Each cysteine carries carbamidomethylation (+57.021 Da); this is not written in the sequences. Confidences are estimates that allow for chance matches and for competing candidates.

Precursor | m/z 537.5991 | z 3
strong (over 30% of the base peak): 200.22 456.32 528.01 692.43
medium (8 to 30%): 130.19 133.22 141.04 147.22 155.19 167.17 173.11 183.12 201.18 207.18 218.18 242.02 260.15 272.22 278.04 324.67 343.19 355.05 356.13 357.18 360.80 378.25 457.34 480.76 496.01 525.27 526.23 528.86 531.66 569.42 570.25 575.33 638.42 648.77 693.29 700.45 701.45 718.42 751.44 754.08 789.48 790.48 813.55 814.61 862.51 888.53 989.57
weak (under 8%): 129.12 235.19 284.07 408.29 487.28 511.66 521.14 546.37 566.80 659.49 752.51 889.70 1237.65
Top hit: NISFCTHLLFCAK
Probability: 99%
Modifications: only the fixed ones
Intensity explained: 40%
Bonds covered: 11 of 12
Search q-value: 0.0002
Measured neutral mass: 1609.775 Da
Residues whose order the peaks leave open: N1-I2
Assigned peaks:
129.12	y1-H2O
147.22	y1
200.22	a2 or y2-H2O
218.18	y2
378.25	y3
456.32	y11-H2O³⁺ or y11-NH3³⁺
487.28	b8²⁺
525.27	y4
531.66	p-H2O³⁺
575.33	y9²⁺
638.42	y5
648.77	y10²⁺
692.43	y11²⁺
751.44	y6
752.51	y6 M+1
888.53	y7
889.70	y7 M+1
989.57	y8

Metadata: This sample is of Methylorubrum extorquens PA1 origin. Sample conditions: strain: PA1; material: bacterial cells; setting: in planta (Arabidopsis thaliana phyllosphere). Enzyme: trypsin. The spectra come from Orbitrap Fusion, and fragmentation was by HCD. Low-resolution MS/MS; allow 0.5 m/z on fragment masses.